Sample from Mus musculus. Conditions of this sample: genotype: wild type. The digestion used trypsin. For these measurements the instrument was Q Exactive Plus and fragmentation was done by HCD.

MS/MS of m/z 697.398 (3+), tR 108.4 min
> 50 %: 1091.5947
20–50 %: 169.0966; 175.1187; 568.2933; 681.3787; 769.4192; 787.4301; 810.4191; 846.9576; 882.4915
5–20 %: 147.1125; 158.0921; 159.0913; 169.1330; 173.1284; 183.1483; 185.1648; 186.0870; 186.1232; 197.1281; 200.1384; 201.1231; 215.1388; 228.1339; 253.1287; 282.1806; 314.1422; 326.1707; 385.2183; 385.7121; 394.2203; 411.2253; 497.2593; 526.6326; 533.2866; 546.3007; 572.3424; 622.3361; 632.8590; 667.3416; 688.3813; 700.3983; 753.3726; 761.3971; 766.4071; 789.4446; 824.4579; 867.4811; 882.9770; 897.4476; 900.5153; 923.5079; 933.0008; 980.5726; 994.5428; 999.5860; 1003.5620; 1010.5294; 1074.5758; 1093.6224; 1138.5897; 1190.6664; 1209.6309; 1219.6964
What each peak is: 175.1187 y1; 497.2593 y4; 568.2933 y5; 681.3787 y6; 810.4191 y7; 923.5079 y8; 994.5428 y9; 1091.5947 y10; 546.3007 y10^2; 1190.6664 y11; 186.1232 b1; 572.3424 b5; 700.3983 b6; 787.4301 b7; 394.2203 b7^2; 900.5153 b8; 999.5860 b9; 158.0921 y1-17; 1074.5758 y10-17; 282.1806 b2-17; 228.1339 b4-18^2; 769.4192 b7-18; 385.2183 b7-18^2; 169.0966 internal PA; 169.1330 internal VP-28; 173.1284 internal IS-28; 186.0870 internal AN; 197.1281 internal VP; 201.1231 internal IS; 411.2253 internal PALE
Best match: (+57.02)-KISSVQSIVPALEIANAHR (moderate) / K(+57.02)ISSVQSIVPALEIANAHR (very low)
The site of the modification is ambiguous.
Species: Mus musculus